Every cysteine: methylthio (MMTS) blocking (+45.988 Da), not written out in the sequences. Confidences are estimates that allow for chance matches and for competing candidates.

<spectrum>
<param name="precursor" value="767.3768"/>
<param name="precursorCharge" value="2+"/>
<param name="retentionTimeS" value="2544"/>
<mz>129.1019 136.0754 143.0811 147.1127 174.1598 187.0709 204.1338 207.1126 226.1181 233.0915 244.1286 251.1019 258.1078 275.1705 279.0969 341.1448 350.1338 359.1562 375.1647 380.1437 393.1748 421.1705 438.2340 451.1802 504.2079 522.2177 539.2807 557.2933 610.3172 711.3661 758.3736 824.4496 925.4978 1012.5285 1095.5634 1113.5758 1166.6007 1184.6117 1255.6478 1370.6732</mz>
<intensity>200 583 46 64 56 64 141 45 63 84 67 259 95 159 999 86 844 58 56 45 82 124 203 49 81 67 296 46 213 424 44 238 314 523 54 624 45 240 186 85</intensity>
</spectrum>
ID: YDAATSTITATYAGK - 99%
Chemical formula: C67H104N16O25
Monoisotopic mass: 1532.7359 Da
Precursor mass error: +2.1 ppm
Backbone bonds with an ion: 14 of 14
Observed mass: 1532.739 Da
Cleavage: one end was not made by the enzyme
Residues the ladder does not order: none
Fragment assignments: {"129.1019": "y1-H2O", "136.0754": "imm Y", "143.0811": "internal AA", "147.1127": "y1", "187.0709": "internal DA", "204.1338": "y2", "226.1181": "internal AAT-H2O", "244.1286": "internal AAT", "251.1019": "a2", "258.1078": "internal DAA", "275.1705": "y3", "279.0969": "b2", "350.1338": "b3", "359.1562": "internal DAAT", "393.1748": "a4", "421.1705": "b4", "438.2340": "y4", "504.2079": "b5-H2O", "522.2177": "b5", "539.2807": "y5", "557.2933": "y11++", "610.3172": "y6", "711.3661": "y7", "758.3736": "precursor-H2O++", "824.4496": "y8", "925.4978": "y9", "1012.5285": "y10", "1095.5634": "y11-H2O", "1113.5758": "y11", "1166.6007": "y12-H2O", "1184.6117": "y12", "1255.6478": "y13", "1370.6732": "y14"}

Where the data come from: Digest: trypsin. Fragmentation method: HCD.